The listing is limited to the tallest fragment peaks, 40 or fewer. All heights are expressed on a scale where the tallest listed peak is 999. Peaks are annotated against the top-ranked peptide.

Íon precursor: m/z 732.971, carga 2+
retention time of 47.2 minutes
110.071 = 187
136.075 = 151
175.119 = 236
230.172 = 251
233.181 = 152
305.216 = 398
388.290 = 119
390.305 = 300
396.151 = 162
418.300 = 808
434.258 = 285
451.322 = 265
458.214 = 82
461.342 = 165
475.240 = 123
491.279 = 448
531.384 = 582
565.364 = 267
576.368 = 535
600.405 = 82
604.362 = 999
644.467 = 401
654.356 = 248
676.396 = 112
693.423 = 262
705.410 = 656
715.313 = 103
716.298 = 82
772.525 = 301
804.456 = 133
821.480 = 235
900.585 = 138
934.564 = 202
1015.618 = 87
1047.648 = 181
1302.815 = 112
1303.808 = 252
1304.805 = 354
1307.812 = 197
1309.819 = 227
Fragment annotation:
305.216  intact tag
390.305  a1
418.300  b1
451.322  y1
531.384  b2
565.364  y2
644.467  b3
676.396  y3-NH3
693.423  y3
772.525  b4
804.456  y4-NH3
821.480  y4
900.585  b5
934.564  y5
1047.648  y6
Candidates, best first:
#1 [TMTpro]-LLIQQNK[TMTpro] 60%
#2 [TMTpro]-LLLQQNK[TMTpro] 35%
I/L variants: identical fragment masses.
Measured neutral mass: 1463.927 Da

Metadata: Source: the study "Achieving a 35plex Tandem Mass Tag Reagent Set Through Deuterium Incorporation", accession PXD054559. Sample origin: Homo sapiens. Sample conditions: material: cells. Digestion was done with trypsin. Precursor fragmentation: HCD.